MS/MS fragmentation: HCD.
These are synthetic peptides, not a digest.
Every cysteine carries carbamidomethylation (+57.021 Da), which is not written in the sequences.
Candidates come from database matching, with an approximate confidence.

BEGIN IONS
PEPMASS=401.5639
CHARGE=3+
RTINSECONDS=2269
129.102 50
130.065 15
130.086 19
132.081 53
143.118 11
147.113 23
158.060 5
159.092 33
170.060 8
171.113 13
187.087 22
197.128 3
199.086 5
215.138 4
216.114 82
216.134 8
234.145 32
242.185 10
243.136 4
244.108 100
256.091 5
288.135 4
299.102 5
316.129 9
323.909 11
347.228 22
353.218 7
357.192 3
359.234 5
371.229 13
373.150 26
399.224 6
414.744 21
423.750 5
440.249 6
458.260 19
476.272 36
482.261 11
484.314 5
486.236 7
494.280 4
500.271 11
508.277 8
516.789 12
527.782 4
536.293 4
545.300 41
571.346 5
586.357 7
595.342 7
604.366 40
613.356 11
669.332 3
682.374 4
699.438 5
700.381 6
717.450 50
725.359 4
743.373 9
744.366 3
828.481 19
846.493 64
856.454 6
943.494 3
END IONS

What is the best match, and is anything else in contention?
LGWELKELSK 99%

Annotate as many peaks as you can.
147.113 → y1 +K
234.145 → y2 +S
347.228 → y3 +L
476.272 → y4 +E
604.366 → y5 +K
717.450 → y6 +L
846.493 → y7 +E
423.750 → y7^2
516.789 → y8^2 +W
545.300 → y9^2 +G
171.113 → b2 +LG
357.192 → b3 +W
486.236 → b4 +E
856.454 → b7 +LKE
129.102 → y1-H2O
130.086 → y1-NH3
216.134 → y2-H2O
458.260 → y4-H2O
586.357 → y5-H2O
699.438 → y6-H2O
828.481 → y7-H2O
414.744 → y7-H2O^2
508.277 → y8-NH3^2
536.293 → y9-H2O^2
143.118 → a2
215.138 → int(EL-CO)
216.114 → int(GW-CO)
242.185 → int(LK)
243.136 → int(EL)
244.108 → int(GW)
288.135 → int(WE-CO)
316.129 → int(WE)
353.218 → int(ELK-H2O)
371.229 → int(ELK)
373.150 → int(GWE)
484.314 → int(LKEL)
500.271 → int(ELKE)
159.092 → Imm-W

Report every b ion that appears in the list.
b2, b3, b4 and b7.